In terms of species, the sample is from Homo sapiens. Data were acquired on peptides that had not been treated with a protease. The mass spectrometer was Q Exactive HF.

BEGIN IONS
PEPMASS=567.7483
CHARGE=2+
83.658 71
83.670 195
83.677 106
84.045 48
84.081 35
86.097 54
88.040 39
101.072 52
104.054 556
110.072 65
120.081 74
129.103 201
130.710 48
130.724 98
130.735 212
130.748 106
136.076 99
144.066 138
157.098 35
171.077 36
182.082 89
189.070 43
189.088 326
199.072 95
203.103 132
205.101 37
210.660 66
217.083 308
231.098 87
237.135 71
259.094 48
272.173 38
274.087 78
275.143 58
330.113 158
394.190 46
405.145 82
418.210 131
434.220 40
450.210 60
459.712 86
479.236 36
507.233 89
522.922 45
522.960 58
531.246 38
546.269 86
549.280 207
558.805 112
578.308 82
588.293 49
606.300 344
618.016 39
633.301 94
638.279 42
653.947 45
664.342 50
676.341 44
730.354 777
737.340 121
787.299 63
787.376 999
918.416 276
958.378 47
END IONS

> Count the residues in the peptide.
10 residues.

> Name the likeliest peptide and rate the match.
DTMGPSQHVY 0.99

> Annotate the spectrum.
* 84.05 = Q-NH3 immonium
* 88.04 = a1
* 101.07 = Q immonium
* 104.05 = M immonium
* 110.07 = H immonium
* 136.08 = Y immonium
* 182.08 = y1
* 189.07 = internal-MG
* 189.09 = a2
* 199.07 = b2-H2O
* 217.08 = b2
* 237.14 = internal-HV
* 330.11 = b3-H2O
* 394.19 = y7++
* 405.15 = b4
* 418.21 = y3
* 450.21 = internal-PSQH
* 459.71 = y8++
* 546.27 = y4
* 549.28 = internal-PSQHV
* 633.30 = y5
* 730.35 = y6
* 787.38 = y7
* 918.42 = y8

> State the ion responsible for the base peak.
The peak at m/z 787.376 is the ion y7, which here means the last 7 residues (GPSQHVY), charge 1+.